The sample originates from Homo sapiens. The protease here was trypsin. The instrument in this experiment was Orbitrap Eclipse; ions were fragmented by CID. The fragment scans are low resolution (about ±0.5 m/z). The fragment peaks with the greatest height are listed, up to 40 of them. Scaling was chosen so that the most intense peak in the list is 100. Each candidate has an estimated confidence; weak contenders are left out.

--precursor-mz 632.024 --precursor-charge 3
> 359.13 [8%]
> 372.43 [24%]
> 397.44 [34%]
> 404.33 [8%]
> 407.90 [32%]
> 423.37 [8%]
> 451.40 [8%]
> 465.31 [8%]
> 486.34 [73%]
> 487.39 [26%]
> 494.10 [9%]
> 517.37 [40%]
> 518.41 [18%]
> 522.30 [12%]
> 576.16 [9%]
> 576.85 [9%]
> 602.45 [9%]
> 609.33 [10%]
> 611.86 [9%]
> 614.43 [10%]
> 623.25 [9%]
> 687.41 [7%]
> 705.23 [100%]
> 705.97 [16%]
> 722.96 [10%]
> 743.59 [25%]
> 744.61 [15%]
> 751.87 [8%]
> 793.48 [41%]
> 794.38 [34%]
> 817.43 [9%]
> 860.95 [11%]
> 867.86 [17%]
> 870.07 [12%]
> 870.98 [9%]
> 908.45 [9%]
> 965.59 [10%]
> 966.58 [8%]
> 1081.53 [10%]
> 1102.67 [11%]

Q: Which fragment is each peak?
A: b(4)++ at 372.43, y(7)++ at 397.44, b(1) at 404.33, b(5)++ at 407.90, b(7)++ at 494.10, b(2) at 517.37, b(2) iso1 at 518.41, y(4) at 522.30, y(11)++ at 576.16, a(3) at 602.45, y(5) at 609.33, b(4) at 743.59, b(4) iso1 at 744.61, y(7) at 793.48, b(14)++ at 860.95, y(8) at 908.45, y(9) at 965.59

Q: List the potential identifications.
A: {"[TMTpro]-VLILADGDPSSFLSR": "99%"}

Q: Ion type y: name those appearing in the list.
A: y4, y5, y7, y8, y9 and y11.